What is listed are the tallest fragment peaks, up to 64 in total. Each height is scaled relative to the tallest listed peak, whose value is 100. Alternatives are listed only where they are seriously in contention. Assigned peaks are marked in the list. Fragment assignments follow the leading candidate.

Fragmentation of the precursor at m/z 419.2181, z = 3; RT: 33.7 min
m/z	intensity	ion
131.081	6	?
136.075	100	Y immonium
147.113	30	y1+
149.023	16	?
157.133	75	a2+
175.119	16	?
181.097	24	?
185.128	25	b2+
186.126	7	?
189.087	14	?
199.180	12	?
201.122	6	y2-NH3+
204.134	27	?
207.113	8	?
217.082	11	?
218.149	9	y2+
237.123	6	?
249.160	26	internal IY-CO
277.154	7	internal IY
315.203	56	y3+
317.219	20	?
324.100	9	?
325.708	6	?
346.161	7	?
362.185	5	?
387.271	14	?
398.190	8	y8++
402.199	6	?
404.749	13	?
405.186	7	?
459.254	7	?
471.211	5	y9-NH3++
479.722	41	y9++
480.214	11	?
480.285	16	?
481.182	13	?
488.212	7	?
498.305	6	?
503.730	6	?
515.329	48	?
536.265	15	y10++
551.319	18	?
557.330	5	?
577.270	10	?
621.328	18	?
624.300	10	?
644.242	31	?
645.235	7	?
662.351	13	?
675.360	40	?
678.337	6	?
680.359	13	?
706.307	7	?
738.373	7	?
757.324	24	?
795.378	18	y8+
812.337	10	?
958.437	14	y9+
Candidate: ALIYGNHGDPAK, 99%
Mods: none | Precursor error: -2.6 ppm | Explained intensity: 43% | Bonds covered: 6 of 11 | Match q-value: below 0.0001 | From protein: Enoyl-[acyl-carrier-protein] reductase, mitochondrial (Mecr, G3H1X7) | Taxon: Cricetulus griseus | Measured neutral mass: 1254.632 Da | Stretches of unproven order: A1-L2, G5-D9
Looks chimeric with: M(ox)KETAEAYLGK (3+, m/z 419.54): 204.134 -> y2+, 317.219 -> y3+, 551.319 -> y5+, 680.359 -> y6+, 706.307 -> b6+

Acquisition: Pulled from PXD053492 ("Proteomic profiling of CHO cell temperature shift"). This one is from Cricetulus griseus. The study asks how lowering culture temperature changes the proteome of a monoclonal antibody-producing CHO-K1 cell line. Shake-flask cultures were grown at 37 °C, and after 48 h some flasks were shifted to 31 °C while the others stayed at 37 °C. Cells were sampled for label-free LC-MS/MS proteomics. Recorded for this sample: strain: CHO-K1 (monoclonal antibody producing); material: cells; medium: SFM-II; treatment: 37 °C (no shift). Peptides were generated by digestion with trypsin. Instrument used: Orbitrap Eclipse. Fragmentation used: HCD.